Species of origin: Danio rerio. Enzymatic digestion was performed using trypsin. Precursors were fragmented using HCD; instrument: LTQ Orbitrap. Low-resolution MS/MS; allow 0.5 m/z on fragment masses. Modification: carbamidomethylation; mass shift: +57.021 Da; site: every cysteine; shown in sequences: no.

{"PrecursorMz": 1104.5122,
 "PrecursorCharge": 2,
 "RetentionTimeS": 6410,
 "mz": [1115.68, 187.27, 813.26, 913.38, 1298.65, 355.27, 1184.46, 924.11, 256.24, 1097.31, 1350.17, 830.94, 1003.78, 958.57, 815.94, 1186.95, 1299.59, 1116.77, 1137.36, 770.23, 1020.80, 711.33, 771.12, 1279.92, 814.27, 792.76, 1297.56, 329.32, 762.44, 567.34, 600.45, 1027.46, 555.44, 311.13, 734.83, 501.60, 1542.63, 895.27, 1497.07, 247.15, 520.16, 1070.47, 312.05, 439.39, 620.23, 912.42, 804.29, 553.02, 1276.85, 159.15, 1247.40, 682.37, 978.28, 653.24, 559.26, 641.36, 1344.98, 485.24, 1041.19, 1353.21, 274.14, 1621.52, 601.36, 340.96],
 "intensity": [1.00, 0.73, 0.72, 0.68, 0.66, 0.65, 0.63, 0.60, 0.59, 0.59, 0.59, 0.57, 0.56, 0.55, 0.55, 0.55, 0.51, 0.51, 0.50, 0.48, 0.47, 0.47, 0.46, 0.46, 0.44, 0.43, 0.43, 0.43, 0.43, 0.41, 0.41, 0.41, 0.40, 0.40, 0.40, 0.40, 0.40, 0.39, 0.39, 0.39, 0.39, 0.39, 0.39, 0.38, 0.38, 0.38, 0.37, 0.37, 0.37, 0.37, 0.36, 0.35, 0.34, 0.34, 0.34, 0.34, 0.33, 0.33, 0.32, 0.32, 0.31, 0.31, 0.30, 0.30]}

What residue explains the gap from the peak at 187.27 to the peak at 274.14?
Difference 86.87, in line with serine (S) (residue mass 87.03).

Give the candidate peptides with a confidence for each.
SVSVFFDENGTLVMDQYEK
Probability: 0.99

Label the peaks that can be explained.
439.39: y(3)
567.34: y(4)
682.37: y(5)
813.26: y(6)
912.42: y(7)
1297.56: y(11)
187.27: b(2)
274.14: b(3)
520.16: b(5)
355.27: b(4)-H2O
159.15: a(2)
814.27: y(6) isotope

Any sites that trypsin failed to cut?
None.

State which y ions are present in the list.
y3, y4, y5, y6, y7 and y11.

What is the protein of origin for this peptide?
Signal peptidase complex subunit 2 (spcs2, Q5BJI9), residues 167 to 185.

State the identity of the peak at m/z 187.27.
m/z 187.27 is assigned as b(2), that is, the first 2 residues (SV), charge 1+.